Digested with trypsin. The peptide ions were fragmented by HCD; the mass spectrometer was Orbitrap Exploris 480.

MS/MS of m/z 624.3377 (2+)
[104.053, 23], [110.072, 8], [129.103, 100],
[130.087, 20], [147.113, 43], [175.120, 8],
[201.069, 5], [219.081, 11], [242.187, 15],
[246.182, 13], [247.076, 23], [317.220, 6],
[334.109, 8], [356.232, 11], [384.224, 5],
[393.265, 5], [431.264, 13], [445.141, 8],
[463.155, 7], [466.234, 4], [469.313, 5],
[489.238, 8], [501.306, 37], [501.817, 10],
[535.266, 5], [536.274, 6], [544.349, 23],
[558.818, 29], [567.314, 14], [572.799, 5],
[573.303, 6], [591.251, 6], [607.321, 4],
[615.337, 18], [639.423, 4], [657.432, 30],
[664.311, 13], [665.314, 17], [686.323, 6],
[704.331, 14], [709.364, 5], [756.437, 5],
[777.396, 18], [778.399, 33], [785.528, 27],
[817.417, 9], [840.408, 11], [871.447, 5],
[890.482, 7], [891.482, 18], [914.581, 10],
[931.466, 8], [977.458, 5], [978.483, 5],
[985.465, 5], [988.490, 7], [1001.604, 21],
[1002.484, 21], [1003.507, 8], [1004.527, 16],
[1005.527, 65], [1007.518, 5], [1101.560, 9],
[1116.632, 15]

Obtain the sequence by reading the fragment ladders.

The precursor sits at m/z 624.3377 with charge 2+, so the neutral mass is 1246.661 Da.

y series read C-terminus first; origin at water plus a proton (19.018):
y1 147.113: +128.095 = K
y2 246.182: +99.069 = V
y3 317.220: +71.038 = A
y4 431.264: +114.044 = N
y5 544.349: +113.085 = L/I
y6 657.432: +113.083 = L/I
y7 785.528: +128.096 = K
y9 1001.604: +216.076 = a gap that may be C + L/I, or D + T, or E + S (this step gives no order)
y10 1116.632: +115.028 = D
Step from the last y ion to MH+: 131.04 = M

b-ion ladder, read starting at the N-terminus, from a single proton (1.007):
b2 247.076: +246.069 = a gap that may be D + M (this step gives no order)
b3 334.109: +87.033 = S
b4 463.155: +129.046 = E
b5 591.251: +128.096 = K
b6 704.331: +113.080 = L/I
b7 817.417: +113.086 = L/I
b8 931.466: +114.049 = N
b10 1101.560: +170.094 = a gap that may be A + V, or G + L/I (this step gives no order)
MH+ - H2O - last b ion: 128.10 = K

MDSEKILNAVK matches; calculated mass 1246.659 Da. Note that the steps do not separate L from I.

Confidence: 99%
Ion assignments: y1-H2O 129.103 | y1 147.113 | y9++ 501.306 | y6 657.432 | y10++ 558.818 | y7 785.528 | y5 544.349 | b2 247.076 | imm M 104.053 | y9 1001.604 | y1-NH3 130.087 | p-H2O++ 615.337 | y10 1116.632 | b6 704.331 | y2 246.182 | y4 431.264 | a2 219.081 | b10 1101.560 | b7 817.417 | b3 334.109 | b4-H2O 445.141 | b8 931.466 | b4 463.155 | y3 317.220 | b5 591.251 | b6-H2O 686.323 | y7++ 393.265 | b9-NH3 985.465 | b8++ 466.234
Probably mixed in: LKNIIETMQR (2+, m/z 623.36): y1 175.120 | b2 242.187 | b3 356.232 | b4 469.313 | y4 535.266 | y5 664.311 | y6 777.396 | y7 890.482 | y8 1004.527